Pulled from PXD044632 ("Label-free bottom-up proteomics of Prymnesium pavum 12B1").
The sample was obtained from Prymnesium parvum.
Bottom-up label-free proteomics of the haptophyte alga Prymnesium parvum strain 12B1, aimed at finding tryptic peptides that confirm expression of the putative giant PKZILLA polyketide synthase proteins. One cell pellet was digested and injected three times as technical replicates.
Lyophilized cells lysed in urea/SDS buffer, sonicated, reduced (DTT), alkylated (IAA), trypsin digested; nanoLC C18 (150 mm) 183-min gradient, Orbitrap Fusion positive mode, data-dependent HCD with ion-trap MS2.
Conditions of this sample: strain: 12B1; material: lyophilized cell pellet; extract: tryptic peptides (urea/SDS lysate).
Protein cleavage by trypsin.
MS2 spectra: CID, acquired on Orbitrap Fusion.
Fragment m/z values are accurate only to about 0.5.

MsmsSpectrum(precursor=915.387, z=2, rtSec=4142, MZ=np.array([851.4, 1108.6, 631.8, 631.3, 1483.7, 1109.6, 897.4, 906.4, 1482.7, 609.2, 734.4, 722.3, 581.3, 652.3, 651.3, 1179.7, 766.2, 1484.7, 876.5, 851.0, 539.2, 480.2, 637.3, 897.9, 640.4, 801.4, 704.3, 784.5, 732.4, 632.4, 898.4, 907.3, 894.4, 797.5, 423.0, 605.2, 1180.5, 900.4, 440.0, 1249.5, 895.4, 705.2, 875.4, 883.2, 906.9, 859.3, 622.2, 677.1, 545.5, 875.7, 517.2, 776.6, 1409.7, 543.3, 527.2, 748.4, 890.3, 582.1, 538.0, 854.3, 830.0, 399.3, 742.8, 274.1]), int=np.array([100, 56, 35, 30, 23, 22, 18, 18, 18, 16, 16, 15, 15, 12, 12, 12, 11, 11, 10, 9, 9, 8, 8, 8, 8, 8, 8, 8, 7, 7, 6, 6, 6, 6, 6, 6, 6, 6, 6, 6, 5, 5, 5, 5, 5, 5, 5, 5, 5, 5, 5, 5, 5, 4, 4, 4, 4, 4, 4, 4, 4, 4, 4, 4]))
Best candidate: LC[+57.0215]M[+15.9949]DDAPVPYASSMEK (prob. 90%)
Mods: carbamidomethylation on C2 and oxidation on M3
Share of listed intensity explained: 30%
Bond coverage: 6 of 15
Organism: Prymnesium parvum
Residues the ladder does not order: L1-C2, P7-Y10, S12-K16
Fragment matches:
- 1108.6: y(10)
- 1109.6: y(10) M+1
- 906.4: precursor-18^2
- 722.3: b(6)
- 581.3: y(5)
- 652.3: y(6)
- 651.3: b(5)
- 1179.7: y(11)
- 801.4: b(7)-18
- 704.3: b(6)-18
- 894.4: y(8)-18
- 1180.5: y(11) M+1
- 900.4: b(8)-18
- 1249.5: b(11)
- 1409.7: y(13)
- 582.1: y(5) M+1
- 274.1: b(2)